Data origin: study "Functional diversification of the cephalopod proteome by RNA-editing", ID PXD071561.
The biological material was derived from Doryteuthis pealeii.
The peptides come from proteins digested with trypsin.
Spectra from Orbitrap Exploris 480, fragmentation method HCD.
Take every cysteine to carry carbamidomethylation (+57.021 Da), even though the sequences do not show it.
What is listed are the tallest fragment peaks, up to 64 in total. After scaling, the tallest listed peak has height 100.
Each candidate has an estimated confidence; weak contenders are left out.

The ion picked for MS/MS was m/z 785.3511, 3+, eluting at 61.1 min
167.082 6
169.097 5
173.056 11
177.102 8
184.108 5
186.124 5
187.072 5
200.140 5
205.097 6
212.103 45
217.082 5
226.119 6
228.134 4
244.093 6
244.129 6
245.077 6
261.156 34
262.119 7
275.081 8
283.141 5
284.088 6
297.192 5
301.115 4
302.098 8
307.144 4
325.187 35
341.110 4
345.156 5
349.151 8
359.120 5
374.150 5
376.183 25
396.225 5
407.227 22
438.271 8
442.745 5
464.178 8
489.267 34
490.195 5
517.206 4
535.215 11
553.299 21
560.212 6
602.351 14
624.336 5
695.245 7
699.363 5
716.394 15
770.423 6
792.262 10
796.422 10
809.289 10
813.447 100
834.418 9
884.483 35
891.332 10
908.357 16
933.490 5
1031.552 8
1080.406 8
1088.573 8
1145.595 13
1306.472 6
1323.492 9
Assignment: YGQDACNVGDEGGFAPNILDNK 99%
Modified residues: only the fixed ones | Elemental formula: C99H148N28O37S | Bonds covered: 17 of 21 | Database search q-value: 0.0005 | From protein: Enolase (O02654) | Residues: 200-221 | Order not fixed by the main ion series: Y1-Q3, G9-D10, N21-K22
Peak assignments:
ion	m/z
int(AP)	169.097
int(GD)	173.056
int(GF-CO)	177.102
int(PN-CO)	184.108
int(DA)	187.072
int(NI-CO)	200.140
int(GF)	205.097
int(PN)	212.103
int(DE-CO)	217.082
int(NI)	228.134
int(QD)	244.093
y2-NH3	244.129
int(DE)	245.077
y2	261.156
int(GGF)	262.119
int(CN)	275.081
int(APN)	283.141
int(GDE-H2O)	284.088
int(GQD)	301.115
int(GDE)	302.098
int(PNI)	325.187
b3	349.151
int(GDEG)	359.120
int(CNV)	374.150
y3	376.183
int(APNI)	396.225
y7^2	407.227
int(PNIL)	438.271
y8^2	442.745
b4	464.178
y4	489.267
b5-H2O	517.206
b5	535.215
int(PNILD)	553.299
y5	602.351
b6	695.245
y6-NH3	699.363
y6	716.394
b7-NH3	792.262
y7-NH3	796.422
b7	809.289
y7	813.447
y8	884.483
b8-NH3	891.332
b8	908.357
y9	1031.552
b10	1080.406
y10	1088.573
y11	1145.595
b13-NH3	1306.472
b13	1323.492